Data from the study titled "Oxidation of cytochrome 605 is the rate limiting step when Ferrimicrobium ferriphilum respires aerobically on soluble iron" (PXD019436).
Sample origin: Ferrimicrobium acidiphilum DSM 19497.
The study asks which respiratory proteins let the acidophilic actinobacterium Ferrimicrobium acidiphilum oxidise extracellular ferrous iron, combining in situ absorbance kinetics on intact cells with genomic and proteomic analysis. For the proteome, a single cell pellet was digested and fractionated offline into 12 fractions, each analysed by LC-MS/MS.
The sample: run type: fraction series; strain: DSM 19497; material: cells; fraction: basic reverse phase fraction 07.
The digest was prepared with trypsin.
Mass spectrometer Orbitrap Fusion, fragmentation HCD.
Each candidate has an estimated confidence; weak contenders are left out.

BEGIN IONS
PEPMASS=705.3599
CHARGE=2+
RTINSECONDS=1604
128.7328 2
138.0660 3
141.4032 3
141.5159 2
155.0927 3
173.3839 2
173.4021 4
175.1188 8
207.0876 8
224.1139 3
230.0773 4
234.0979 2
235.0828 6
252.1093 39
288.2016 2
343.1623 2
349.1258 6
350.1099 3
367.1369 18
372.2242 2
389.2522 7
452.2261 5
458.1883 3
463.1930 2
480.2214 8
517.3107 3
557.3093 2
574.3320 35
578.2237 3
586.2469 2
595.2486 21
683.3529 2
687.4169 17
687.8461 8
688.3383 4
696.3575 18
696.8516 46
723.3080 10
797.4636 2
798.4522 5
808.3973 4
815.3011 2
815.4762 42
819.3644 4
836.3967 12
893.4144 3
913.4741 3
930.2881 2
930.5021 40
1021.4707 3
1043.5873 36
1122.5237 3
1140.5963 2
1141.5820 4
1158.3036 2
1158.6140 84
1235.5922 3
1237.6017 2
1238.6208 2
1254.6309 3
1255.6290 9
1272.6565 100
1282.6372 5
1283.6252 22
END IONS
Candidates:
1. HNDLDQIGQTLR, confident
PTMs: none
Theoretical neutral mass: 1408.7059 Da
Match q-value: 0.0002
Protein: Alanine--tRNA ligase (alaS, A0A0D8FXD1)
Position in protein: 72-83
Protein's organism: Ferrimicrobium acidiphilum
Measured neutral mass: 1408.705 Da
Residues whose order the peaks leave open: none
Marked peaks:
1272.6565: y11
1158.6140: y10
696.8516: precursor-NH3++
815.4762: y7
930.5021: y8
252.1093: b2
1043.5873: y9
574.3320: y5
595.2486: b5
367.1369: b3
696.3575: precursor-H2O++
687.4169: y6
836.3967: b7
723.3080: b6
1255.6290: y11-NH3
480.2214: b4
175.1188: y1
389.2522: y3
235.0828: b2-NH3
349.1258: b3-H2O
798.4522: y7-NH3
452.2261: a4
1141.5820: y10-NH3
808.3973: a7
819.3644: b7-NH3
230.0773: internal-ND
578.2237: b5-NH3
1021.4707: b9
224.1139: a2
517.3107: y4
893.4144: b8
913.4741: y8-NH3
1122.5237: b10
350.1099: b3-NH3
458.1883: internal-NDLD
288.2016: y2
343.1623: internal-NDL
1140.5963: y10-H2O
372.2242: y3-NH3
557.3093: y5-NH3
234.0979: b2-H2O
797.4636: y7-H2O
463.1930: b4-NH3